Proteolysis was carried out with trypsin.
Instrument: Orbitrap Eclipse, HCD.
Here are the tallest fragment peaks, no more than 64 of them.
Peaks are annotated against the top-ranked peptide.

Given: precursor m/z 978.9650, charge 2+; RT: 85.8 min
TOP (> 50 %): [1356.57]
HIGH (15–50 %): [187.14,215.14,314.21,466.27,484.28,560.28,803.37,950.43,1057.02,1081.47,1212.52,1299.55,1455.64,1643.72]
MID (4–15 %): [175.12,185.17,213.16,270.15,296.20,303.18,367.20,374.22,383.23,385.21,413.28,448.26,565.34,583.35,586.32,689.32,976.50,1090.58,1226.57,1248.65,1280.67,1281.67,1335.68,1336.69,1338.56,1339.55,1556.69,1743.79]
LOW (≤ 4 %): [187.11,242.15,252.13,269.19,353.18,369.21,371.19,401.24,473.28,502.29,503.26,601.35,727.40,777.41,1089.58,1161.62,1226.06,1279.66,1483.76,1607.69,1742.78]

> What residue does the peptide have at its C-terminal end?
Arginine, i.e. R.

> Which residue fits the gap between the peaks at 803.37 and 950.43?
They sit 147.06 apart, and that matches phenylalanine (F) (residue mass 147.07).

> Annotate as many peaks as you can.
175.12  y(1) +R
303.18  y(2) +Q
374.22  y(3) +A
503.26  y(4) +E
560.28  y(5) +G
689.32  y(6) +E
803.37  y(7) +N
950.43  y(8) +F
1081.47  y(9) +M
1212.52  y(10) +M
1299.55  y(11) +S
1356.57  y(12) +G
1455.64  y(13) +V
1556.69  y(14) +T
1643.72  y(15) +S
1742.78  y(16) +V
215.14  b(2) +TL
314.21  b(3) +V
401.24  b(4) +S
502.29  b(5) +T
1338.56  y(12)-H2O
1339.55  y(12)-NH3
296.20  b(3)-H2O
383.23  b(4)-H2O
484.28  b(5)-H2O
583.35  b(6)-H2O
727.40  b(8)-H2O
187.14  a(2)
185.17  internal-LV-CO
187.11  internal-VS
213.16  internal-LV
1743.79  y(16) 13C

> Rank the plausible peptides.
TLVSTVGSMMFNEGEAQR
Conf.: 0.99
Other candidates: none close

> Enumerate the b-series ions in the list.
b2, b3, b4 and b5.

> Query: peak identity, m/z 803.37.
m/z 803.37 is labelled y(7), which refers to the last 7 residues (NEGEAQR), charge 1+.

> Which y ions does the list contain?
y1, y2, y3, y4, y5, y6, y7, y8, y9, y10, y11, y12, y13, y14, y15 and y16.

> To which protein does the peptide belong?
Ribosome-binding protein 1 (I79_001876, G3GVX1), residues 749 to 766 (shared; other genes: 2).